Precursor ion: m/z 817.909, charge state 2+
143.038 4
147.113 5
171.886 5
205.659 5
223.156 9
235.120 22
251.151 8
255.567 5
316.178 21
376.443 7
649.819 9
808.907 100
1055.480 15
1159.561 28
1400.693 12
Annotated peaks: 147.113 = y1; 235.120 = b2; 316.178 = b3-H2O; 649.819 = b14-H2O++; 808.907 = precursor-H2O++; 1159.561 = y12; 1400.693 = y15
Match: HPVAAPTSSPDANAATK (tentative)
Observed mass: 1633.803 Da

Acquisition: Sample: Arabidopsis thaliana. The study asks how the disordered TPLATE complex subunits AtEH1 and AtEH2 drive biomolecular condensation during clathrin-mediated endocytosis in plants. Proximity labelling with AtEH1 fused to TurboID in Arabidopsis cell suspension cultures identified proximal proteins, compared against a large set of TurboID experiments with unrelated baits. Sample details: strain: PSB-D; material: cell suspension culture. Cleaved with trypsin. Measurements were performed with Q Exactive as the instrument.